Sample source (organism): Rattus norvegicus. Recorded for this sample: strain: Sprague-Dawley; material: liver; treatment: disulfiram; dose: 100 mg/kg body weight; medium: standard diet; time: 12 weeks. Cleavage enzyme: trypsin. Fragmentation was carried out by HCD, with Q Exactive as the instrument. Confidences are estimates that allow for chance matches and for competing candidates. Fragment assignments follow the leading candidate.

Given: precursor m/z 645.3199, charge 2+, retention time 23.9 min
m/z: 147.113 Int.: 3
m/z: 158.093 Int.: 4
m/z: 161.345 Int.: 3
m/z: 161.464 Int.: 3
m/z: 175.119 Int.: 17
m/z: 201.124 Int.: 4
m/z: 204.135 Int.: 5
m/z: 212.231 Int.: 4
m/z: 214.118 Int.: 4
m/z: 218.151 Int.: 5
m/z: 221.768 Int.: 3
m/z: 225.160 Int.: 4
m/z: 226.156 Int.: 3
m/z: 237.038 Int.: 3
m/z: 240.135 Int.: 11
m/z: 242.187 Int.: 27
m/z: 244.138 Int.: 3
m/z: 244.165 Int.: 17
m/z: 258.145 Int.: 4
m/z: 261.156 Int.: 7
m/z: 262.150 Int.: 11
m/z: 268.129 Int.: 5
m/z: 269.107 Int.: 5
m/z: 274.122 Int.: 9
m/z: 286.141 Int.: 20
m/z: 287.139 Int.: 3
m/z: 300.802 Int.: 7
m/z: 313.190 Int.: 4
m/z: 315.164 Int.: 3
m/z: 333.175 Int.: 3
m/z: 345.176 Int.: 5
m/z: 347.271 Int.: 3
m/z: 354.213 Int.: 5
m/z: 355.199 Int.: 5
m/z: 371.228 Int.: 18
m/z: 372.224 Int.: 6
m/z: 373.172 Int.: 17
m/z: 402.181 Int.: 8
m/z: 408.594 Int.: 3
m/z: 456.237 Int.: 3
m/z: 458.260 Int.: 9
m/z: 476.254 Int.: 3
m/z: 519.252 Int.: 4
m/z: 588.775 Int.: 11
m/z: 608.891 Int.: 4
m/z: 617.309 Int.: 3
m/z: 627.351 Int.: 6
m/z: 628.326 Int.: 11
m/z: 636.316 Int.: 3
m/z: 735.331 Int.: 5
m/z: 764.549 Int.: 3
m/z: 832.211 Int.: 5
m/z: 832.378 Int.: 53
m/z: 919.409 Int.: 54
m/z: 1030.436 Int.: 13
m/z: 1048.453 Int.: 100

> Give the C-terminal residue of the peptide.
R = arginine.

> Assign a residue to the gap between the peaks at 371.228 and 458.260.
The gap equals 87.032 and corresponds to serine (S), which has a residue mass of 87.032.

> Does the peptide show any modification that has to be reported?
No, none to report.

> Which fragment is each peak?
175.119,y1
262.150,y2
519.252,y4
735.331,y6
832.378,y7
919.409,y8
1048.453,y9
588.775,y10²⁺
242.187,b2
371.228,b3
458.260,b4
158.093,y1-NH3
244.138,y2-H2O
1030.436,y9-H2O
225.160,b2-NH3
636.316,precursor-H2O²⁺
240.135,internal KE-H2O
258.145,internal KE
345.176,internal KES

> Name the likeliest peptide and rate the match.
IKESPSEQESR
Reliability: confident, 99%

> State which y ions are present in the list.
y1, y2, y4, y6, y7, y8, y9 and y10.

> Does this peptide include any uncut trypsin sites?
1 missed, following K2.